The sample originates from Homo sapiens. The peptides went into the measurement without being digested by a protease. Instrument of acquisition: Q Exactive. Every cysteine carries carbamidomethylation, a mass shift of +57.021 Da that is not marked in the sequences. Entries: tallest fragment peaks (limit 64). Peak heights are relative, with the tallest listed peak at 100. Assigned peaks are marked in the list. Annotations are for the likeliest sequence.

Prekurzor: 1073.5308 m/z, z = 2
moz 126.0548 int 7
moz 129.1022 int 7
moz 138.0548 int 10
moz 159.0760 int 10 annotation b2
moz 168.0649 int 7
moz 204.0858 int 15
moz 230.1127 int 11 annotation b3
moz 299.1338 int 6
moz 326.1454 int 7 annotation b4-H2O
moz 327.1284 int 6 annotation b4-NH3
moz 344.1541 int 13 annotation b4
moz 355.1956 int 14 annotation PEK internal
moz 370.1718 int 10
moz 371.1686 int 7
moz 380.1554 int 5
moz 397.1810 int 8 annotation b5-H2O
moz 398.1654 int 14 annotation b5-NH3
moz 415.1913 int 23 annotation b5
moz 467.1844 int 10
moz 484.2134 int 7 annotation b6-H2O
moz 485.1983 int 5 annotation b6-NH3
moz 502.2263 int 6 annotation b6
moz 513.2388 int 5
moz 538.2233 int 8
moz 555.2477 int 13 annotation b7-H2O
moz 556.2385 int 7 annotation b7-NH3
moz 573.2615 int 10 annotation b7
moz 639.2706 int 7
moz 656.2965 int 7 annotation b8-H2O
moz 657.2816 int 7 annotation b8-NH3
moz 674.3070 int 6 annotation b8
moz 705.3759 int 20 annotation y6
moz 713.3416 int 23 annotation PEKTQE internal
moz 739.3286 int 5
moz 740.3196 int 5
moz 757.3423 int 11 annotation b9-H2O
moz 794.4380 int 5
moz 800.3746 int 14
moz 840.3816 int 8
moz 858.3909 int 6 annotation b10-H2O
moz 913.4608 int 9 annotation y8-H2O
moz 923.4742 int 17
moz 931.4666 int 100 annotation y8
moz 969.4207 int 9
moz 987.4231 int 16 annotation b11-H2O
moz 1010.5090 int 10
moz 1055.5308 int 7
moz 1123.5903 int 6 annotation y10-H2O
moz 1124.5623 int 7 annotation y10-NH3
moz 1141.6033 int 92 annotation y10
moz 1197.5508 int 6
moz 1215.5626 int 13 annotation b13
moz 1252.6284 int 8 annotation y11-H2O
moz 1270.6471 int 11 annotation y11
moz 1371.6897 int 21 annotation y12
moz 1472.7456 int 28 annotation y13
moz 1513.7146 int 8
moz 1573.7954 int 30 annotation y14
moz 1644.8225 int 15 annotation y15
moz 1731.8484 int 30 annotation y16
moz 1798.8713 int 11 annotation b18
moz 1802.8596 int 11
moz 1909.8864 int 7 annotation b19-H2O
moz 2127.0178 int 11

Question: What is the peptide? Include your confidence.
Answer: SAANASATTTEPLPEKTQESL
Match confidence: very high

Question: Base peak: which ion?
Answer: The peak at m/z 931.4666 is assigned to y8, which represents the last 8 residues (PEKTQESL), charge 1+.

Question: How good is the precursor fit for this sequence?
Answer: The computed m/z is 1073.5291; the error is therefore +1.5 ppm.